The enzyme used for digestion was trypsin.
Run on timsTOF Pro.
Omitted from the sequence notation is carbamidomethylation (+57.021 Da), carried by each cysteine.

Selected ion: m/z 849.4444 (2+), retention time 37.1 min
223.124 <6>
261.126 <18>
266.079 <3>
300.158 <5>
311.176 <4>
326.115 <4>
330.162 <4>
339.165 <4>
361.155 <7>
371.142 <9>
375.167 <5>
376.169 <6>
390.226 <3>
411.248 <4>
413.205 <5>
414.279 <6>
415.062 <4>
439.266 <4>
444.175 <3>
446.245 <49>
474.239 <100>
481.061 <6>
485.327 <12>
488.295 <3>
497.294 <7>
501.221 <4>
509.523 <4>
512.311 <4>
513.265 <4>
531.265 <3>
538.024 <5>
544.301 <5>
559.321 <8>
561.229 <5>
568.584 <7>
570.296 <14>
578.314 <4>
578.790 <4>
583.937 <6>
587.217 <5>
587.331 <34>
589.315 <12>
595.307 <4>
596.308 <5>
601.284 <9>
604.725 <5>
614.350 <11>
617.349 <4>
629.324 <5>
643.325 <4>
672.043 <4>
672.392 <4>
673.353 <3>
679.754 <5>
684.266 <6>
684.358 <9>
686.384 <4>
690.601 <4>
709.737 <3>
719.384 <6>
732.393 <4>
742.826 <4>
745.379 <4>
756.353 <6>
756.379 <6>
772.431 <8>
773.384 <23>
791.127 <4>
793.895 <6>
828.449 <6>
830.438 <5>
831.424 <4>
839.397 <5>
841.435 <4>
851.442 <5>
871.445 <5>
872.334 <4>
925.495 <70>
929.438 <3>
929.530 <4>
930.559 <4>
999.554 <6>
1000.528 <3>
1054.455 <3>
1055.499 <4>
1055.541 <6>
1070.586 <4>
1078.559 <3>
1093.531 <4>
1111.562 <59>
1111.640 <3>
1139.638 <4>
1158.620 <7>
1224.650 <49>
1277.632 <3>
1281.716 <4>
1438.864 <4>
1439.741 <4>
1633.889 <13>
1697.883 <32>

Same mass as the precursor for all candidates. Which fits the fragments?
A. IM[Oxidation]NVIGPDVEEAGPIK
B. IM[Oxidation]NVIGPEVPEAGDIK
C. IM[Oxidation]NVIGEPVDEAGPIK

C, sequence IM[Oxidation]NVIGEPVDEAGPIK.

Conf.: confident
Peak identities: {"414.279": "y4", "614.350": "y6", "828.449": "y8", "925.495": "y9", "1111.562": "y11", "1224.650": "y12", "719.384": "y14^2+", "261.126": "b2", "375.167": "b3", "474.239": "b4", "587.331": "b5", "773.384": "b7", "570.296": "b5-NH3", "756.353": "b7-NH3", "1277.632": "b13-CH4SO", "446.245": "a4", "1697.883": "parent", "300.158": "internal IGE", "361.155": "internal M[Oxidation]NV"}